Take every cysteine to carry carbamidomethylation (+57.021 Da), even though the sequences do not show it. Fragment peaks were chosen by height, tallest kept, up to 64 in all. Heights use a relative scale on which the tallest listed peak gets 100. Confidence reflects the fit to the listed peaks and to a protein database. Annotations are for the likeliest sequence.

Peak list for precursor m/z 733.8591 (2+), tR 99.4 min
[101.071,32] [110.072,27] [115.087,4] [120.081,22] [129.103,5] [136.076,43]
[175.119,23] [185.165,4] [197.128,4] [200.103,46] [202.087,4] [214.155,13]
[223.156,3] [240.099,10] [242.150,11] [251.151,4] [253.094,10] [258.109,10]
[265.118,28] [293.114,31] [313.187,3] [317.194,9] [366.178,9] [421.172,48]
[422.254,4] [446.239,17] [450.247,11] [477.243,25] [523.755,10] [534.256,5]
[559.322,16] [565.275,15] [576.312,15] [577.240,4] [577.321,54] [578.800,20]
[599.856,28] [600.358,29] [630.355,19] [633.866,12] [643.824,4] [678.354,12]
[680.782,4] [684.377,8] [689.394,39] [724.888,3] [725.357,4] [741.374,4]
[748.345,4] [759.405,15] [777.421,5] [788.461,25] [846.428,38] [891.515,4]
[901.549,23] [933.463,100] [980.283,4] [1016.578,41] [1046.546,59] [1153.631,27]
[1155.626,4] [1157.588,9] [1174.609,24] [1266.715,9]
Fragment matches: 101.071 -> Q immonium, 136.076 -> Y immonium, 175.119 -> y1, 214.155 -> int(QL-CO), 240.099 -> int(EQ-H2O), 242.150 -> int(QL), 258.109 -> int(EQ), 265.118 -> a2, 293.114 -> b2, 317.194 -> y3, 421.172 -> b3, 446.239 -> y4, 534.256 -> b4, 559.322 -> y5, 578.800 -> y11-H2O^2, 630.355 -> y6, 759.405 -> y7, 846.428 -> y8, 933.463 -> y9, 1046.546 -> y10, 1157.588 -> y11-NH3, 1174.609 -> y11
Match: YEQLSSEALEAAR (firm, 99%)
Elemental formula: C62H99N17O24
Mass error: -0.8 ppm
Intensity explained: 50%
Bond coverage: 10 of 12
Order not shown by the fragments: Y1-E2

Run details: The sample originates from Homo sapiens. Experimental condition: method: Q Exactive, LC-MS/MS. Ions fragmented via HCD.